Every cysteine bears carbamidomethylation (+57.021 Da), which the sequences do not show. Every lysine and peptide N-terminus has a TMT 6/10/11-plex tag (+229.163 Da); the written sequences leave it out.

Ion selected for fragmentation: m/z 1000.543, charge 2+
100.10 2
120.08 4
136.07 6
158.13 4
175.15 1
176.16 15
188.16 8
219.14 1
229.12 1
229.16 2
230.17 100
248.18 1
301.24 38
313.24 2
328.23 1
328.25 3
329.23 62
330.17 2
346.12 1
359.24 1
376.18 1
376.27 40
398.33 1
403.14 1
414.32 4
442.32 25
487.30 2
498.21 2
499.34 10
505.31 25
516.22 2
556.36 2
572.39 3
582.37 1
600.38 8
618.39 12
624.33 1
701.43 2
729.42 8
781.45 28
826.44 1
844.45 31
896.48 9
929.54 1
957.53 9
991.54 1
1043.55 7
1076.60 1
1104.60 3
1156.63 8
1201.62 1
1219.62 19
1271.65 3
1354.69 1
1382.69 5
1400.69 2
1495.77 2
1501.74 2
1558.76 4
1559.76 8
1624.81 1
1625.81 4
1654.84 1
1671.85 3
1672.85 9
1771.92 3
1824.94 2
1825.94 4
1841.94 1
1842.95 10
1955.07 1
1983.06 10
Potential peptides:
* VLGTEDLFDYIEK - very likely
PTMs: only the fixed ones | Elemental formula: C87[13C]8H148N16[15N]2O28 | Explained intensity: 83% | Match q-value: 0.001 | Measured neutral mass: 1999.071 Da
Peak labels: 376.27 y1 | 505.31 y2 | 618.39 y3 | 781.45 y4 | 896.48 y5 | 1043.55 y6 | 1156.63 y7 | 1271.65 y8 | 1400.69 y9 | 1501.74 y10 | 1558.76 y11 | 1671.85 y12 | 329.23 b1 | 442.32 b2 | 499.34 b3 | 600.38 b4 | 729.42 b5 | 844.45 b6 | 957.53 b7 | 1104.60 b8 | 1219.62 b9 | 1382.69 b10 | 1495.77 b11 | 1624.81 b12 | 359.24 y1-NH3 | 487.30 y2-H2O | 582.37 b4-H2O | 826.44 b6-H2O | 1201.62 b9-H2O | 301.24 a1 | 414.32 a2 | 572.39 a4 | 701.43 a5 | 929.54 a7 | 1076.60 a8 | 1354.69 a10 | 991.54 parent-H2O 2+ | 229.12 int. DL | 346.12 int. TED | 376.18 int. DLF | 403.14 int. GTED | 120.08 F immonium | 136.07 Y immonium | 230.17 tag ion

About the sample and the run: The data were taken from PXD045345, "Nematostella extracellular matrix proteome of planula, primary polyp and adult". Derived from Nematostella vectensis. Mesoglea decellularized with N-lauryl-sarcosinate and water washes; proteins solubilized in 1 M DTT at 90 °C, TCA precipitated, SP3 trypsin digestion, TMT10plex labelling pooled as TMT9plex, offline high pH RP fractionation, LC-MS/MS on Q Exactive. The sample: material: decellularized mesoglea (extracellular matrix). Digestion of the proteins employed trypsin. Spectra from Q Exactive.